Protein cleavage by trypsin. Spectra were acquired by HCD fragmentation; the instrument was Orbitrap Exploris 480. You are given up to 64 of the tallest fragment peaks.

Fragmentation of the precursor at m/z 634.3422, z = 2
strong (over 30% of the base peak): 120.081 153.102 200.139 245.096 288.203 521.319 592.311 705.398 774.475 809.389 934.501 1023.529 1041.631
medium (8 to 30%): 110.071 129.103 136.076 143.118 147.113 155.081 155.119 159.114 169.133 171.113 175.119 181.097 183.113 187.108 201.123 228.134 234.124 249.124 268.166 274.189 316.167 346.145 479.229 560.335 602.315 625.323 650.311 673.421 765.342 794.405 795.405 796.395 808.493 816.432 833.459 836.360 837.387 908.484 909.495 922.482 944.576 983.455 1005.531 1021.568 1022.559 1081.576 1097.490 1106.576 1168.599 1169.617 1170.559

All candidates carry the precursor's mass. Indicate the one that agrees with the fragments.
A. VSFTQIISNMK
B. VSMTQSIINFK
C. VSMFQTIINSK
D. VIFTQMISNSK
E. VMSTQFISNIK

It is A, VSFTQIISNMK.

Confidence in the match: 99%
Peaks accounted for: 147.113 -> y1, 479.229 -> y4, 592.311 -> y5, 705.398 -> y6, 833.459 -> y7, 934.501 -> y8, 1081.576 -> y9, 1168.599 -> y10, 187.108 -> b2, 129.103 -> y1-H2O, 816.432 -> y7-NH3, 316.167 -> b3-H2O, 159.114 -> a2, 625.323 -> precursor-H2O²⁺, 120.081 -> imm. F